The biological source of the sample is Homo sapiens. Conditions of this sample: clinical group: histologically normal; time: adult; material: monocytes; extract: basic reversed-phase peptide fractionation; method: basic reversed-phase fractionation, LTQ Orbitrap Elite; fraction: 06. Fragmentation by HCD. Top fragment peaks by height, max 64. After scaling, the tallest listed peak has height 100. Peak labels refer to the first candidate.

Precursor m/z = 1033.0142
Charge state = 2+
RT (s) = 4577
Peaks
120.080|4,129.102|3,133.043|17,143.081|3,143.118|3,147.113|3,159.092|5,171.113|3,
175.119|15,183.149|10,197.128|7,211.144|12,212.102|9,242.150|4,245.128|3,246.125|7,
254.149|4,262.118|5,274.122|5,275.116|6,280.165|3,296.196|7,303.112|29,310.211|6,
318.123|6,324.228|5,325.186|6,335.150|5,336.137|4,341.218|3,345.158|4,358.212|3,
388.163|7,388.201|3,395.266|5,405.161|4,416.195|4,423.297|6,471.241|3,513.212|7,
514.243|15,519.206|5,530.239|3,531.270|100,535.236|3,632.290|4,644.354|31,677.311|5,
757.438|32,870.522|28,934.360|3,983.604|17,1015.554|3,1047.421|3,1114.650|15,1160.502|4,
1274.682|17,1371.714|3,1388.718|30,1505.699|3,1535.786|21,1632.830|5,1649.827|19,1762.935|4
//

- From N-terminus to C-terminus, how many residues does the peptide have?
  17 residues in total.

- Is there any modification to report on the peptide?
  Yes, it is modified: carbamidomethylation on C3, carbamidomethylation on C8 and carbamidomethylation on C16.

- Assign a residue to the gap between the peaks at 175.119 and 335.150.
  A gap of 160.031 fits cysteine (C) with carbamidomethylation, residue mass 160.031.

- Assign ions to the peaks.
  531.270 [y4+] | 757.438 [y6+] | 644.354 [y5+] | 1388.718 [y11+] | 303.112 [b3+] | 870.522 [y7+] | 1535.786 [y12+] | 1649.827 [y13+] | 983.604 [y8+] | 1274.682 [y10+] | 133.043 [immonium C(cam)] | 514.243 [y4-NH3+] | 175.119 [y1+] | 1114.650 [y9+] | 211.144 [int(LP)] | 183.149 [int(LP-CO)] | 388.163 [int(C(cam)LN)] | 513.212 [b5-NH3+] | 246.125 [int(C(cam)L-CO)] | 197.128 [int(PV)] | 275.116 [a3+] | 310.211 [int(LPV)] | 318.123 [y2-NH3+] | 423.297 [int(LLPV)] | 519.206 [int(NC(cam)ML)] | 335.150 [y2+] | 677.311 [b6+] | 324.228 [int(LLP)] | 262.118 [int(NF)] | 274.122 [int(C(cam)L)] | 405.161 [int(C(cam)ML)] | 120.080 [immonium F] | 416.195 [b4+] | 345.158 [int(AC(cam)L)] | 535.236 [int(C(cam)LNF)] | 530.239 [b5+] | 934.360 [b8-NH3+] | 143.081 [b2+] | 388.201 [a4+]

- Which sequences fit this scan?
  AAC(cam)LNFNC(cam)MLILLPVC(cam)R
Confidence in the match: firm, 99%

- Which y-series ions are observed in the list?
  y1, y2, y4, y5, y6, y7, y8, y9, y10, y11, y12 and y13.